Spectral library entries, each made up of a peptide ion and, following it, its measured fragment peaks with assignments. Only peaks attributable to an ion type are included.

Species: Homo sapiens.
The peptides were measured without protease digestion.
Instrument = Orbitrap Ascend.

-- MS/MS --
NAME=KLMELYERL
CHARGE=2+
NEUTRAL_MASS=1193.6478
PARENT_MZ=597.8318
# mz	Int.	annotation
136.076	3	immonium Y
224.175	1	b2-H2O
242.186	2	b2
288.202	1	y2
373.227	1	b3
417.244	2	y3
485.244	1	b4-NH3
580.310	3	y4
588.828	3	prec-H2O(2+)
589.317	4	prec-NH3(2+)
693.396	6	y5
822.437	8	y6
953.477	43	y7
1063.560	5	b8
1066.562	25	y8
1194.656	100	prec
Estimated confidence: firm

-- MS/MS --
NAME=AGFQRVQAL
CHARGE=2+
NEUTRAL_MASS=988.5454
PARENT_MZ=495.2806
# mz	Int.	annotation
120.081	47	immonium F
132.102	29	y1
203.139	25	y2
313.188	7	y3-H2O
330.186	7	b6(2+)
543.269	18	b5-NH3
560.294	25	b5
586.369	26	y5
642.341	68	b6-NH3
659.364	36	b6
697.400	12	y6-NH3
714.425	39	y6
759.424	9	a7
787.422	100	b7
861.495	16	y7
918.515	24	y8
Estimated confidence: firm